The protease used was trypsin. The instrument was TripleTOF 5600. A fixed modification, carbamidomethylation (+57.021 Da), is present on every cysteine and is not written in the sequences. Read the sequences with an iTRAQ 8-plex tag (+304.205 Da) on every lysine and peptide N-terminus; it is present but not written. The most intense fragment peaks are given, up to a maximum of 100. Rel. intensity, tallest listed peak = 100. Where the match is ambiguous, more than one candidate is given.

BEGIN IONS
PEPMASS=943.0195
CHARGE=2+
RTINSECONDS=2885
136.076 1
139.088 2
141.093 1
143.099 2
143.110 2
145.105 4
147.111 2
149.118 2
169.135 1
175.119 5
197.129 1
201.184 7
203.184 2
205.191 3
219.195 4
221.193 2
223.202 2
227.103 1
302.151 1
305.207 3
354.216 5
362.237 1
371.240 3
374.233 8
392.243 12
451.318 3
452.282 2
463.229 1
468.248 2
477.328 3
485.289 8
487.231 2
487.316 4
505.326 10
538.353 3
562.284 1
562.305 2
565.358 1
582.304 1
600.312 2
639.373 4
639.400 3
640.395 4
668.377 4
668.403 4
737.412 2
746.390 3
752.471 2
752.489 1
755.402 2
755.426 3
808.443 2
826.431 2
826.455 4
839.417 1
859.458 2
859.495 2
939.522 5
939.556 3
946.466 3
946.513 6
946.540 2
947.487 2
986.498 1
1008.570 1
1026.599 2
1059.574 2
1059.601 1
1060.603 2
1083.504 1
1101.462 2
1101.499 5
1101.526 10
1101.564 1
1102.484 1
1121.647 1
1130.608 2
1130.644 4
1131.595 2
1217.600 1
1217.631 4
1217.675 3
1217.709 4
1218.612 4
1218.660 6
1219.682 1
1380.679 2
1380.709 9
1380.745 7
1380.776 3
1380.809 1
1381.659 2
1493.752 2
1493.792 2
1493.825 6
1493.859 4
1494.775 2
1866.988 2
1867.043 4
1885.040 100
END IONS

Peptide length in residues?
14 residues long.

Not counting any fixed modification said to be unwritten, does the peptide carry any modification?
No.

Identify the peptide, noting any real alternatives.
  SLYSAISLFNNPVR (very strong)

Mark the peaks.
imm Y at 136.08 | y1 at 175.12 | y3-17 at 354.22 | y3 at 371.24 | b1 at 392.24 | y4-17 at 468.25 | a2 at 477.33 | y4 at 485.29 | b2-18 at 487.32 | b2 at 505.33 | y5-17 at 582.30 | a3 at 640.40 | b3 at 668.40 | b4-18 at 737.41 | y6 at 746.39 | b4 at 755.43 | b5-18 at 808.44 | b5 at 826.46 | y7 at 859.50 | b6 at 939.56 | y8 at 946.51 | b7-18 at 1008.57 | b7 at 1026.60 | y9 at 1059.60 | b8-18 at 1121.65 | y10 at 1130.64 | y11 at 1217.68 | y12 at 1380.75 | y13 at 1493.83

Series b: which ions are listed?
b1, b2, b3, b4, b5, b6 and b7.

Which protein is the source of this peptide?
Asporin (ASPN, A0ABI7X2L0), residues 334 to 347.

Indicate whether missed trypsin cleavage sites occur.
None.

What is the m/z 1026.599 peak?
Identity of m/z 1026.599: b7 - the first 7 residues (SLYSAIS), charge 1+.